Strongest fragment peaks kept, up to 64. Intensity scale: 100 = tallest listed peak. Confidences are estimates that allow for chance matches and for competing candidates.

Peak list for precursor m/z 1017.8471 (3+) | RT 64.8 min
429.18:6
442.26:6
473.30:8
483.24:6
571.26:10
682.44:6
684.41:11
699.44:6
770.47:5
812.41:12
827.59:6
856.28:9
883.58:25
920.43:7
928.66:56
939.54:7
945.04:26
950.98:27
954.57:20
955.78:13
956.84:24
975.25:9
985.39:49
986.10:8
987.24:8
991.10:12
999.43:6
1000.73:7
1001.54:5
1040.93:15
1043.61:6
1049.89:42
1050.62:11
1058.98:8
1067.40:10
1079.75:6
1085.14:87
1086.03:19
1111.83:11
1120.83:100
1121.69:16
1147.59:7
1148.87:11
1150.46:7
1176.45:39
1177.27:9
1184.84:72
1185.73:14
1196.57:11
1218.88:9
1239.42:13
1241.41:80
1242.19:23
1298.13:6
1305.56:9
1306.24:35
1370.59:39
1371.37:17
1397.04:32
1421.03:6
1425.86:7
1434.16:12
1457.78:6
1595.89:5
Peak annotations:
473.30	y7++
928.66	y15++
985.39	y16++ +L
1049.89	y17++ +E
1085.14	y18++ +A
1120.83	y19++ +A
1184.84	y20++ +Q
1241.41	y21++ +L
1305.56	y22++ +E
1370.59	y23++ +E
1434.16	y24++ +Q
956.84	y24+++
442.26	b4
571.26	b5 +E
684.41	b6 +L
812.41	b7 +Q
883.58	b8 +A
954.57	b9 +A
1196.57	b11 +EL
1397.04	b24++
Assignment: AIQEELQAAELPEVLDEEVNRYHDLK (prob. 90%)
Modified residues: none
Molecular formula: C133H211N35O47
Bond coverage: 12 of 25
Protein match: Trichohyalin (Tb07.13M20.220, Q57YC0)
Position in protein: 166-191
Order taken from the database: A1-I2, P12-V19, N20-D24, L25-K26

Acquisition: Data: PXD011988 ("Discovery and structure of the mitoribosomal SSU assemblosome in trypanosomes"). Organism: Trypanosoma brucei brucei TREU927. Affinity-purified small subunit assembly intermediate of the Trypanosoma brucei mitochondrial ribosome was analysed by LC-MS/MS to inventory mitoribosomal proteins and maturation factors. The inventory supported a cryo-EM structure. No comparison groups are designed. Conditions of this sample: strain: TREU927; material: affinity-purified mitoribosomal small subunit assembly intermediate. Enzyme: trypsin. The instrument in this experiment was LTQ Orbitrap Elite. MS2 resolution: low (0.5 m/z tolerance).